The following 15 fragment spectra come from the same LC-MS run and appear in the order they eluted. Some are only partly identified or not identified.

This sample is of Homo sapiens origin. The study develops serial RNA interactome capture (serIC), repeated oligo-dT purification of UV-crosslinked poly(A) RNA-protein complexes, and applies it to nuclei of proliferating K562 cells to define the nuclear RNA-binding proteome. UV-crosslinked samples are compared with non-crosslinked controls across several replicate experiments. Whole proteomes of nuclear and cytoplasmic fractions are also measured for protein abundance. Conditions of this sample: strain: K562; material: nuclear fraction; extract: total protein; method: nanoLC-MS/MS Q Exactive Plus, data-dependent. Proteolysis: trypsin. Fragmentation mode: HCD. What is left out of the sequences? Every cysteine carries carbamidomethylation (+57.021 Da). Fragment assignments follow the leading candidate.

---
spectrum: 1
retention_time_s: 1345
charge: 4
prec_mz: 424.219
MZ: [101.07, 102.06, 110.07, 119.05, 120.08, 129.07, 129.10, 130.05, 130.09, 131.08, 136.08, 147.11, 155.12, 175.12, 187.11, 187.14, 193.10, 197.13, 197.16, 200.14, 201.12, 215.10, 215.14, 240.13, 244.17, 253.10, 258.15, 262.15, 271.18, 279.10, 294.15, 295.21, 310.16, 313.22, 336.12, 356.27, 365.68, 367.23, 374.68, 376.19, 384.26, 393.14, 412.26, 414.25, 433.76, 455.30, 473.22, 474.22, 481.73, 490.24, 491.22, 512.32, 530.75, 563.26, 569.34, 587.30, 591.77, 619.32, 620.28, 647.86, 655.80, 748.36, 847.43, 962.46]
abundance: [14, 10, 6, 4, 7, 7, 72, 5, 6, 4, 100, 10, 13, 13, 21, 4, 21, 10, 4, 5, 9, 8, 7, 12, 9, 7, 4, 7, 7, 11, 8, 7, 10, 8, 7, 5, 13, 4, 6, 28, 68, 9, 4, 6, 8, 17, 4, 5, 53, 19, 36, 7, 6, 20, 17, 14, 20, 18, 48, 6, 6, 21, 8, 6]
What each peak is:
mz,ion
175.12,y1
262.15,y2
376.19,y3
491.22,y4
619.32,y5
310.16,y5++
748.36,y6
374.68,y6++
962.46,y8
481.73,y8++
563.26,y9++
591.77,y10++
620.28,y11++
655.80,y12++
200.14,b2
313.22,b3
384.26,b4
455.30,b5
512.32,b6
569.34,b7
847.43,b9
473.22,y4-H2O
365.68,y6-H2O++
295.21,b3-H2O
367.23,b4-NH3
356.27,a4
101.07,int. AG-CO
129.07,int. AG
187.11,int. DV-CO
215.10,int. DV
240.13,int. EK-H2O
258.15,int. EK
279.10,int. YD
336.12,int. GYD
393.14,int. GGYD
102.06,imm(E)
136.08,imm(Y)
Proposed peptides:
1. KALAAGGYDVEKN[+0.9840]NSR (0.98)

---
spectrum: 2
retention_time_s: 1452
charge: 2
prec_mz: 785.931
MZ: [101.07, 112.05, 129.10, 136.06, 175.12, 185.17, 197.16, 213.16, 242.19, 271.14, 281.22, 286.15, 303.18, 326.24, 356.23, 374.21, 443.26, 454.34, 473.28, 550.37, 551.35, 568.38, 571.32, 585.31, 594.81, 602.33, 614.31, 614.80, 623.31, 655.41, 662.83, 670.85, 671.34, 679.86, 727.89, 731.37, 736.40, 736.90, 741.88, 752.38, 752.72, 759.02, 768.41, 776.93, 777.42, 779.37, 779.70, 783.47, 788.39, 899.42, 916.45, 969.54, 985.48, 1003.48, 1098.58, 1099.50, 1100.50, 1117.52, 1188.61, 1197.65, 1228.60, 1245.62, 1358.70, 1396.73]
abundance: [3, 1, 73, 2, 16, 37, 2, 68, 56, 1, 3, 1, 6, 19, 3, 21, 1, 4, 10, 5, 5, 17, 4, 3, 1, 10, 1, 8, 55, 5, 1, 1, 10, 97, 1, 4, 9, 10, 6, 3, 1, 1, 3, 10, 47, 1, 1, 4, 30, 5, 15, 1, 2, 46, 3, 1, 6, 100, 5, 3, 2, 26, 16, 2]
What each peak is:
mz,ion
175.12,y1
303.18,y2
374.21,y3
473.28,y4
602.33,y5
731.37,y6
788.39,y7
916.45,y8
1003.48,y9
1117.52,y10
1245.62,y11
623.31,y11++
1358.70,y12
679.86,y12++
736.40,y13++
213.16,b2
326.24,b3
454.34,b4
568.38,b5
655.41,b6
783.47,b7
969.54,b9
1098.58,b10
1197.65,b11
1396.73,b13
286.15,y2-NH3
899.42,y8-NH3
985.48,y9-H2O
1099.50,y10-H2O
1100.50,y10-NH3
1228.60,y11-NH3
614.31,y11-H2O++
614.80,y11-NH3++
670.85,y12-H2O++
671.34,y12-NH3++
727.89,y13-NH3++
550.37,b5-H2O
551.35,b5-NH3
185.17,a2
776.93,precursor-H2O++
777.42,precursor-NH3++
242.19,int. LK
356.23,int. LKN
443.26,int. LKNS
101.07,imm(Q)
736.90,y13++ 13C
Proposed peptides:
1. VILKNSQGEEVAQR (0.99)

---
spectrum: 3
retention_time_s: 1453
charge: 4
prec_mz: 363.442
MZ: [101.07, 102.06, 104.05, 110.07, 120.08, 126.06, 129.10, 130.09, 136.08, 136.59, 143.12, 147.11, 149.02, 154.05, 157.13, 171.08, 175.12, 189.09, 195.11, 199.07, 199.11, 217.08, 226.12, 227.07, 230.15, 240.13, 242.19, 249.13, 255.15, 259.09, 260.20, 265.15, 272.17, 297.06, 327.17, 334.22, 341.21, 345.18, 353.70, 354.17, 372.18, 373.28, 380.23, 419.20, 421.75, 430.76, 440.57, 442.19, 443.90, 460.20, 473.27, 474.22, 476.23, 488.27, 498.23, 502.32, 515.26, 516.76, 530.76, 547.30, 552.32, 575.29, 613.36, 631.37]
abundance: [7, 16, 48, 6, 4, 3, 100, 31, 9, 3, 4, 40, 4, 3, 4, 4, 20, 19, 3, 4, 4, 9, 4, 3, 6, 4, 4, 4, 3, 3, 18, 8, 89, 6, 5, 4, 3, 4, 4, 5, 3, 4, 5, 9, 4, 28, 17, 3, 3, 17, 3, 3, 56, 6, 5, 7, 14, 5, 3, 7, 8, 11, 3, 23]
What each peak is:
mz,ion
147.11,y1
260.20,y2
373.28,y3
502.32,y4
631.37,y5
380.23,y6++
430.76,y7++
488.27,y8++
552.32,y9++
440.57,y11+++
129.10,y1-H2O
130.09,y1-NH3
242.19,y2-H2O
613.36,y5-H2O
421.75,y7-H2O++
327.17,int. SEK-H2O
345.18,int. SEK
354.17,int. EEI-H2O
372.18,int. EEI
460.20,int. SEKD
473.27,int. KDTK
474.22,int. EKDT
102.06,imm(E)
104.05,imm(M)
Proposed peptides:
1. MSEKDTKEEILK (0.99)

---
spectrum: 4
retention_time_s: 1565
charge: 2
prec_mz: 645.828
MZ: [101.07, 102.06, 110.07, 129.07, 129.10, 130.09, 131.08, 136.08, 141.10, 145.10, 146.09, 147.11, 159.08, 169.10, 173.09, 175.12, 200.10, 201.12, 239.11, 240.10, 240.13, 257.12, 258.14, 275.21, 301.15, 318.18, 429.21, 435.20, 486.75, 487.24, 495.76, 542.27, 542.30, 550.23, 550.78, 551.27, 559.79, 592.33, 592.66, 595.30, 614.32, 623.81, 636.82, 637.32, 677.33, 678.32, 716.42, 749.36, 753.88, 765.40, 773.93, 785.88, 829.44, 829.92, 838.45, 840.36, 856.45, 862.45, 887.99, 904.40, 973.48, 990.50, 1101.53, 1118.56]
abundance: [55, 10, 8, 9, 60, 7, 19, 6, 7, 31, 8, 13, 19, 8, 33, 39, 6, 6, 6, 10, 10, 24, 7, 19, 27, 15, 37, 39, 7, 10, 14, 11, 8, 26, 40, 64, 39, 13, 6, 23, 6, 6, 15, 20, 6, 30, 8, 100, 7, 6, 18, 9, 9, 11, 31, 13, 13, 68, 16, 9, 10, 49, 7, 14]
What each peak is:
mz,ion
175.12,y1
435.20,y3
550.23,y4
678.32,y5
749.36,y6
862.45,y7
990.50,y8
495.76,y8++
1118.56,y9
559.79,y9++
595.30,y10++
173.09,b2
301.15,b3
429.21,b4
542.30,b5
856.45,b8
973.48,y8-NH3
486.75,y8-H2O++
487.24,y8-NH3++
1101.53,y9-NH3
550.78,y9-H2O++
551.27,y9-NH3++
145.10,a2
636.82,precursor-H2O++
637.32,precursor-NH3++
200.10,int. AQ
257.12,int. QQ
101.07,imm(Q)
102.06,imm(E)
Proposed peptides:
1. TAQQIAKDMER (0.99)

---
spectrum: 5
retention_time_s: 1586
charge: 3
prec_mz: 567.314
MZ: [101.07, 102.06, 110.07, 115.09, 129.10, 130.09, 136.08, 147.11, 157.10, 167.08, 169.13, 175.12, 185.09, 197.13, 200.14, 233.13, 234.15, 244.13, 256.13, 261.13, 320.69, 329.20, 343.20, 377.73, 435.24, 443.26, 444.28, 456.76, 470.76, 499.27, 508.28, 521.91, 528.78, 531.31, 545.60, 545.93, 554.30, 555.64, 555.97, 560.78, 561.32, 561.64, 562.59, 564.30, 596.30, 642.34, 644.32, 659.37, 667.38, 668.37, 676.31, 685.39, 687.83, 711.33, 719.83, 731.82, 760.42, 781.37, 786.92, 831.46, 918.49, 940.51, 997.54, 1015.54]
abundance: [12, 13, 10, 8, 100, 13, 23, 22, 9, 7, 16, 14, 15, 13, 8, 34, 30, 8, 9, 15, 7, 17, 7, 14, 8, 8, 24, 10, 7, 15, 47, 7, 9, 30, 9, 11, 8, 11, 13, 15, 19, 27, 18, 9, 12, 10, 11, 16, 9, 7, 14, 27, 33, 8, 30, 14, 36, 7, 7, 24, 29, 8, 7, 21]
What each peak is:
mz,ion
147.11,y1
234.15,y2
444.28,y4
531.31,y5
659.37,y6
760.42,y7
831.46,y8
918.49,y9
1015.54,y10
508.28,y10++
244.13,b2
443.26,b4
685.39,b6
343.20,b6++
435.24,b8++
940.51,b9
470.76,b9++
129.10,y1-H2O
130.09,y1-NH3
642.34,y6-NH3
997.54,y10-H2O
499.27,y10-H2O++
554.30,b5-H2O
667.38,b6-H2O
668.37,b6-NH3
561.32,precursor-H2O+++
561.64,precursor-NH3+++
157.10,int. PS-CO
167.08,int. PS-H2O
185.09,int. PS
200.14,int. AK
256.13,int. PSA
101.07,imm(Q)
102.06,imm(E)
Proposed peptides:
1. KDAKEIPSATQSPISK (0.99)

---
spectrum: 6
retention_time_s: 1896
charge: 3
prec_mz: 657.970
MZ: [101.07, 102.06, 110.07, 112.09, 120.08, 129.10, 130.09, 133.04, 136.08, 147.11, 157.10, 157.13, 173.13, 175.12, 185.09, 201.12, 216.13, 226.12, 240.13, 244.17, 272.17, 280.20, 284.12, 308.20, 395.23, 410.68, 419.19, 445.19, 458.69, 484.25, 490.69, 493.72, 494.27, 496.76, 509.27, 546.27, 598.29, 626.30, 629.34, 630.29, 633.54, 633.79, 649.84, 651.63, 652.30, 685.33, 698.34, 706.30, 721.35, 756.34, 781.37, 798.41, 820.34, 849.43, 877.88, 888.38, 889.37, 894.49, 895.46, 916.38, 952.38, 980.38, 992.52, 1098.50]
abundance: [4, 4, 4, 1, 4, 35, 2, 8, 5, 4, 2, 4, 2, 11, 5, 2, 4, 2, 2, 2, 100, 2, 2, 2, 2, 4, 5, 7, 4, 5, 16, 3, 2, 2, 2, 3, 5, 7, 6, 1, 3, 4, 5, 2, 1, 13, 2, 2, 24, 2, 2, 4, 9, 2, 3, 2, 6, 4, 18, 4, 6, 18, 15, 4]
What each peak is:
mz,ion
175.12,y1
272.17,y2
484.25,y4
598.29,y5
685.33,y6
798.41,y7
895.46,y8
992.52,y9
496.76,y9++
633.79,y11++
546.27,b4
706.30,b5
820.34,b6
410.68,b6++
980.38,b7
490.69,b7++
916.38,b7-CH4SO
952.38,a7
173.13,int. LS-CO
201.12,int. LS
308.20,int. PPL
395.23,int. PPLS
509.27,int. PPLSN
102.06,imm(E)
112.09,imm(R-NH3)
133.04,imm(C(cam))
Proposed peptides:
1. IREM[+15.9949]CNCPPLSNPDPR (0.90)

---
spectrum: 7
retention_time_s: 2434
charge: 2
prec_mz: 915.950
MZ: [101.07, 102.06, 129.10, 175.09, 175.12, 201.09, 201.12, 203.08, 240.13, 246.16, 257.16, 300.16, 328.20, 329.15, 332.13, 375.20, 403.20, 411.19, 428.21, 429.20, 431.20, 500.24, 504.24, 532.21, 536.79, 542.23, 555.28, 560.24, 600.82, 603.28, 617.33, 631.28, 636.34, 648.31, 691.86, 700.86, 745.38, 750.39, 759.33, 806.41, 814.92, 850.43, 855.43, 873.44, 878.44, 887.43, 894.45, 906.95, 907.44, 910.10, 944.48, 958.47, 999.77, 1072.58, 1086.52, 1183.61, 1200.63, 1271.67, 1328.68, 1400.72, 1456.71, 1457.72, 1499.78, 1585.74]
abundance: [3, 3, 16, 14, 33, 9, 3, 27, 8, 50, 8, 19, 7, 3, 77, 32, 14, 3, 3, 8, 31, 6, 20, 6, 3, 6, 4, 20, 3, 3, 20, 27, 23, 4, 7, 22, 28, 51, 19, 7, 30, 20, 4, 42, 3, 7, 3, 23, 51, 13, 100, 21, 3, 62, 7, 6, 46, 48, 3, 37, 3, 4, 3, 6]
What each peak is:
mz,ion
175.12,y1
246.16,y2
375.20,y3
504.24,y4
617.33,y5
745.38,y6
873.44,y7
944.48,y8
1072.58,y9
536.79,y9++
1200.63,y10
600.82,y10++
1271.67,y11
636.34,y11++
1400.72,y12
700.86,y12++
1499.78,y13
750.39,y13++
814.92,y14++
850.43,y15++
203.08,b2
332.13,b3
431.20,b4
560.24,b5
631.28,b6
759.33,b7
887.43,b8
958.47,b9
1086.52,b10
1456.71,b13
1585.74,b14
855.43,y7-H2O
1183.61,y10-NH3
691.86,y12-H2O++
542.23,b5-H2O
175.09,a2
403.20,a4
603.28,a6
906.95,precursor-H2O++
907.44,precursor-NH3++
201.09,int. AE
257.16,int. QK
300.16,int. AEV
328.20,int. AQK
329.15,int. EAQ
428.21,int. VEAQ
429.20,int. AEVE
500.24,int. QLEE
101.07,imm(Q)
102.06,imm(E)
1457.72,b13 13C
Proposed peptides:
1. MAEVEAQKAQQLEEAR (0.90)

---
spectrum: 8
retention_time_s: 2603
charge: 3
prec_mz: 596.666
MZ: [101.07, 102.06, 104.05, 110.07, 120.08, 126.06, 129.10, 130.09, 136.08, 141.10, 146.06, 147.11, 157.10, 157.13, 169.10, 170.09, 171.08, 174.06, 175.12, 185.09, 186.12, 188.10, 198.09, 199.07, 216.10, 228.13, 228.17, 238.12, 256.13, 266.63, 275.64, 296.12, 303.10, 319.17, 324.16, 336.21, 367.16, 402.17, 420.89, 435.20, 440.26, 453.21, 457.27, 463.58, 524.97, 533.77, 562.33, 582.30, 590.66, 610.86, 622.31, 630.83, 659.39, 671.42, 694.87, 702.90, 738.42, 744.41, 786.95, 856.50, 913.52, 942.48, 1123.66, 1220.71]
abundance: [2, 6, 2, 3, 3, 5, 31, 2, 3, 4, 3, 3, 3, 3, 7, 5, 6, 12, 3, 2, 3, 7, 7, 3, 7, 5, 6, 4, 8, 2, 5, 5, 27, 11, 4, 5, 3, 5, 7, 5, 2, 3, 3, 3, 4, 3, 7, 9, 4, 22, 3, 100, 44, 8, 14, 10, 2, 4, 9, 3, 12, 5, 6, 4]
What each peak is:
mz,ion
147.11,y1
671.42,y6
336.21,y6++
856.50,y9
913.52,y10
457.27,y10++
1123.66,y12
562.33,y12++
1220.71,y13
610.86,y13++
659.39,y14++
702.90,y15++
738.42,y16++
786.95,y17++
524.97,y17+++
216.10,b2
129.10,y1-H2O
130.09,y1-NH3
198.09,b2-H2O
199.07,b2-NH3
296.12,b3-NH3
367.16,b4-NH3
453.21,b5-H2O
101.07,a1
188.10,a2
590.66,precursor-H2O+++
228.13,int. LGG
238.12,int. SPA-H2O
256.13,int. SPA
Proposed peptides:
1. QSPASPPPLGGGAPVRTAK (0.99)

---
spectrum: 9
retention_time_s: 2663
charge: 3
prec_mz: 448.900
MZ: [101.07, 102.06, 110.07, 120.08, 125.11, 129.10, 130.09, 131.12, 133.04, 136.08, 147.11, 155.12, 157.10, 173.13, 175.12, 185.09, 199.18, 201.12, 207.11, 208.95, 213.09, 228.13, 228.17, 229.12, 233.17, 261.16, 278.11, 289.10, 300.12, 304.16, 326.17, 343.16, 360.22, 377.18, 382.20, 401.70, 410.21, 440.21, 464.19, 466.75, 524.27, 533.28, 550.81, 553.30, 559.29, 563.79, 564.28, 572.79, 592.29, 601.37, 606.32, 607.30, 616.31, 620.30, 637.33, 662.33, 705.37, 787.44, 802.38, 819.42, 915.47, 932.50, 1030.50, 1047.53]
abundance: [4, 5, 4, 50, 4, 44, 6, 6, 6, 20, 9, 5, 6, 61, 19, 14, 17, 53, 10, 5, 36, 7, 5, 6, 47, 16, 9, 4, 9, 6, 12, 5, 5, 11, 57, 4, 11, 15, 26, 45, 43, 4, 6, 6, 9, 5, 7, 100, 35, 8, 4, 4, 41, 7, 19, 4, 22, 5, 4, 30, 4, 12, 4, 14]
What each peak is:
mz,ion
175.12,y1
304.16,y2
464.19,y3
592.29,y4
705.37,y5
819.42,y6
410.21,y6++
932.50,y7
466.75,y7++
1047.53,y8
524.27,y8++
572.79,y9++
382.20,y9+++
616.31,y10++
201.12,b2
802.38,y6-NH3
401.70,y6-NH3++
915.47,y7-NH3
1030.50,y8-NH3
563.79,y9-H2O++
564.28,y9-NH3++
607.30,y10-H2O++
173.13,a2
157.10,int. SP-CO
185.09,int. SP
213.09,int. PD
228.13,int. LN
229.12,int. DL
300.12,int. SPD
326.17,int. PDL
343.16,int. DLN
440.21,int. PDLN
553.30,int. PDLNI
102.06,imm(E)
133.04,imm(C(cam))
Proposed peptides:
1. ISPDLNIKCER (0.90)

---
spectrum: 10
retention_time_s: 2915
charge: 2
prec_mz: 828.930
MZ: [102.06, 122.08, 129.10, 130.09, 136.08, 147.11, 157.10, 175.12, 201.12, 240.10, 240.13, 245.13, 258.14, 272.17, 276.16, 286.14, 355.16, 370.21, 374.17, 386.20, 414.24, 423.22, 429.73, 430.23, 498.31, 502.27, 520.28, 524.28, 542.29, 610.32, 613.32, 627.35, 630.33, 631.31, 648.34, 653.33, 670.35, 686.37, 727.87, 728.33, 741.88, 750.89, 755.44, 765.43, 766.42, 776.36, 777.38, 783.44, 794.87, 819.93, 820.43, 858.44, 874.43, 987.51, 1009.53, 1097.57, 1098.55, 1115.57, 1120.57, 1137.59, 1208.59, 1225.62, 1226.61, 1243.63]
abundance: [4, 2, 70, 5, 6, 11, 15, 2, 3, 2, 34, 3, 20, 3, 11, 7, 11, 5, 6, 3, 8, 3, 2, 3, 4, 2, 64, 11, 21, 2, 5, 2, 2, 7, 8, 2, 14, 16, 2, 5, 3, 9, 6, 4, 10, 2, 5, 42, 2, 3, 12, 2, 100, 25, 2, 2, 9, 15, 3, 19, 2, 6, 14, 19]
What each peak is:
mz,ion
147.11,y1
276.16,y2
423.22,y3
520.28,y4
648.34,y5
777.38,y6
874.43,y7
987.51,y8
1115.57,y9
1243.63,y10
686.37,y11++
750.89,y12++
157.10,b2
286.14,b3
414.24,b4
542.29,b5
670.35,b6
783.44,b7
1009.53,b9
1137.59,b10
130.09,y1-NH3
502.27,y4-H2O
630.33,y5-H2O
631.31,y5-NH3
1097.57,y9-H2O
1098.55,y9-NH3
1225.62,y10-H2O
1226.61,y10-NH3
613.32,y10-H2O++
741.88,y12-H2O++
524.28,b5-H2O
653.33,b6-NH3
765.43,b7-H2O
766.42,b7-NH3
1120.57,b10-NH3
129.10,a2
258.14,a3
755.44,a7
819.93,precursor-H2O++
820.43,precursor-NH3++
245.13,int. PF
355.16,int. PEQ
370.21,int. QQL
374.17,int. PFE
386.20,int. EKQ
498.31,int. KQQL
728.33,int. PEQPFE
102.06,imm(E)
Proposed peptides:
1. GVEKQQLPEQPFEK (0.99)

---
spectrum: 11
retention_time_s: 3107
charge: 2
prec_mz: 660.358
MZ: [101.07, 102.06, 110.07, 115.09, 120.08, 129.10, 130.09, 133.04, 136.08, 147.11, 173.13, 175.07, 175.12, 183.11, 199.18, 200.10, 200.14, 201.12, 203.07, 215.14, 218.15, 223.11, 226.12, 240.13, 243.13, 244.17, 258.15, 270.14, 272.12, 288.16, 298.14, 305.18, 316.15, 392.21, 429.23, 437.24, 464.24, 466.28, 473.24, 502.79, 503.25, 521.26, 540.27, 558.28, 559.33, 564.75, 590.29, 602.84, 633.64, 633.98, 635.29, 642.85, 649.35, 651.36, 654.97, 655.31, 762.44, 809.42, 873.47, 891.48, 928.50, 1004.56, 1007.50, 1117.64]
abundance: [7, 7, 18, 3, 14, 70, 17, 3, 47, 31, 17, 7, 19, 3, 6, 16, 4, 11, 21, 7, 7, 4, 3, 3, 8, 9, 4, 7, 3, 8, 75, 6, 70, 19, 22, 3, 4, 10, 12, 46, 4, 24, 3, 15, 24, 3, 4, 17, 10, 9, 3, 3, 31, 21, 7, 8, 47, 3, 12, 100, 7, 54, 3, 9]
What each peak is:
mz,ion
147.11,y1
218.15,y2
305.18,y3
392.21,y4
521.26,y5
649.35,y6
762.44,y7
891.48,y8
1004.56,y9
502.79,y9++
1117.64,y10
559.33,y10++
602.84,y11++
203.07,b2
316.15,b3
429.23,b4
558.28,b5
928.50,b8
129.10,y1-H2O
130.09,y1-NH3
200.14,y2-H2O
201.12,y2-NH3
503.25,y5-H2O
873.47,y8-H2O
437.24,y8-H2O++
298.14,b3-H2O
540.27,b5-H2O
175.07,a2
288.16,a3
651.36,precursor-H2O++
215.14,int. IE-CO
240.13,int. KE-H2O
243.13,int. IE
258.15,int. KE
102.06,imm(E)
Proposed peptides:
1. DSLIELKESSAK (0.99)

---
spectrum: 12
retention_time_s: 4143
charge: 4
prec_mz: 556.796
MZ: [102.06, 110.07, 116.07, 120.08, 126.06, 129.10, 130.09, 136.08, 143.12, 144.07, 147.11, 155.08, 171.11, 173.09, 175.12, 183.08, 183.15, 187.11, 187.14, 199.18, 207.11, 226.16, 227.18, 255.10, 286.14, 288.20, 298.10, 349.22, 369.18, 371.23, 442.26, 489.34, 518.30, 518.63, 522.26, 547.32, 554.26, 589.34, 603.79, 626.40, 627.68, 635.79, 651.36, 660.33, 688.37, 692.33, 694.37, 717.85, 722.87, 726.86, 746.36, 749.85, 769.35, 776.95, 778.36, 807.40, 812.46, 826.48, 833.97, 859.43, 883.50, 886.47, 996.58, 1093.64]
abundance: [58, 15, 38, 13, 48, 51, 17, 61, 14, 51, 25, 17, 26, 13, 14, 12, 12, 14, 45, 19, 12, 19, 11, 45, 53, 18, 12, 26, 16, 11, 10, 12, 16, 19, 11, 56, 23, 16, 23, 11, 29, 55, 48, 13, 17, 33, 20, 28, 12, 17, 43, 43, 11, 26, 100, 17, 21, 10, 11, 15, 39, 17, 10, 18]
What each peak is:
mz,ion
147.11,y1
489.34,y4
626.40,y5
349.22,y6++
812.46,y7
883.50,y8
442.26,y8++
996.58,y9
1093.64,y10
547.32,y10++
776.95,y14++
518.30,y14+++
833.97,y15++
589.34,y16+++
627.68,y17+++
651.36,y18+++
694.37,y19+++
144.07,b1
129.10,y1-H2O
130.09,y1-NH3
255.10,b2-H2O
116.07,a1
286.14,int. ADV
102.06,imm(E)
110.07,imm(H)
136.08,imm(Y)
518.63,y14+++ 13C
Proposed peptides:
1. [+42.0106]-TEADVNPKAYPLADAHLTKK (0.99)

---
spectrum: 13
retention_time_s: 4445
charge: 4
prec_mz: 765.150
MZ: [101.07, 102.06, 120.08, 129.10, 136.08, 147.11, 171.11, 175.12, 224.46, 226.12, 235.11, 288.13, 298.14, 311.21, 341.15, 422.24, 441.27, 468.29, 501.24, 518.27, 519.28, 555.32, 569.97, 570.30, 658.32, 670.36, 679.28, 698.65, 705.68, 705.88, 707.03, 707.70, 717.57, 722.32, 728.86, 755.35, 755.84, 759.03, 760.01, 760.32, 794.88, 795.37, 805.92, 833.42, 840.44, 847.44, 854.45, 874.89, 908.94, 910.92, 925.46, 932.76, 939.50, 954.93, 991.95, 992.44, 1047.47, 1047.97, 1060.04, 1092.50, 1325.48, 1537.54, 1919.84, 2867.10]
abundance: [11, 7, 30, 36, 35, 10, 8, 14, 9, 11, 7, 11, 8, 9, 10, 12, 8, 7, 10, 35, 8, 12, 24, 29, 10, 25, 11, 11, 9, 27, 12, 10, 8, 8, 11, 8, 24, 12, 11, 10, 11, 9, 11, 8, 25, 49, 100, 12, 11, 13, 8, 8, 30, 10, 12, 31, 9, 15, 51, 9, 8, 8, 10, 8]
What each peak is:
mz,ion
175.12,y1
468.29,y4
555.32,y5
670.36,y12++
705.88,y13++
805.92,y15++
854.45,y16++
569.97,y16+++
1060.04,y20++
707.03,y20+++
847.44,y24+++
518.27,b4
840.44,b7
939.50,b8
226.12,b2-NH3
501.24,b4-NH3
298.14,int. PAE
341.15,int. PDQ
422.24,int. PPQV
101.07,imm(Q)
102.06,imm(E)
120.08,imm(F)
Proposed peptides:
1. NKFQPPQVPDQAPAEAPTEKTEVSPVPR (0.90)

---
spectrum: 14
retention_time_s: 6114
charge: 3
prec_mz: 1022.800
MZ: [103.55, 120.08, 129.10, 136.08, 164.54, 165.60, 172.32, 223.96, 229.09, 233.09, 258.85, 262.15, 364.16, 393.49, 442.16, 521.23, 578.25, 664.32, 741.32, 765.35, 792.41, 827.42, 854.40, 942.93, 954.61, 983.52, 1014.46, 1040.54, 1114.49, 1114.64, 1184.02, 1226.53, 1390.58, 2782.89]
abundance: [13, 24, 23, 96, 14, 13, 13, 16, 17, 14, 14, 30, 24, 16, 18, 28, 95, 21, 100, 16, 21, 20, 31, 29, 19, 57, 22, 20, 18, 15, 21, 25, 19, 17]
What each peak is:
mz,ion
262.15,y2
521.23,y5
578.25,y6
741.32,y7
854.40,y8
1226.53,y11
1184.02,y22++
827.42,b8
983.52,b10
1040.54,b11
442.16,int. YYD
136.08,imm(Y)
Proposed peptides:
1. KAALDEAQGVGLDSTGYYDQEIYGGSDSR as its M+1 isotope (0.70)
2. KAALDEAQGVGLDSTGYYDQ[+0.9840]EIYGGSDSR (0.20)
The extra dalton could be deamidation or an isotope peak.

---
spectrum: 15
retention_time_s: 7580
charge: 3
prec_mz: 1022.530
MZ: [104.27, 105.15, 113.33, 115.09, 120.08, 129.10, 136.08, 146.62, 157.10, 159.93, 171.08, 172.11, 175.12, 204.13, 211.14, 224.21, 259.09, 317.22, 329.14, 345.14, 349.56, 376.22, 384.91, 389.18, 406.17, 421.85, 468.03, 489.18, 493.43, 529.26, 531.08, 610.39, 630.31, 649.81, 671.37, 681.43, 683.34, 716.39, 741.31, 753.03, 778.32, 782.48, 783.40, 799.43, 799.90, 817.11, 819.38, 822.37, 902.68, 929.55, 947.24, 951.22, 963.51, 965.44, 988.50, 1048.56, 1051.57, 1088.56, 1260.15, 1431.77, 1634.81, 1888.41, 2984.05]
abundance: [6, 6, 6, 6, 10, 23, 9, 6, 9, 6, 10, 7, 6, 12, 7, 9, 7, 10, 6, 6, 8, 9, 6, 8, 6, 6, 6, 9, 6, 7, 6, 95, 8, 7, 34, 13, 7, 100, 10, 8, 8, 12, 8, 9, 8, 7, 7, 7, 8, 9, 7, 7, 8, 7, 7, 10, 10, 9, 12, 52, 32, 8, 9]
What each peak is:
mz,ion
204.13,y2
317.22,y3
610.39,y6
681.43,y7
782.48,y8
929.55,y9
1431.77,y14
716.39,y14++
1051.57,y21++
1260.15,y25++
1634.81,b17
129.10,y1-H2O
329.14,b4-H2O
529.26,b6-H2O
630.31,b7-H2O
157.10,int. GV
389.18,int. PSGF
406.17,int. SGFN
120.08,imm(F)
Proposed peptides:
1. ASSTSLTSTQPTKTSGVPSGFNFTAPPVLGK (0.90)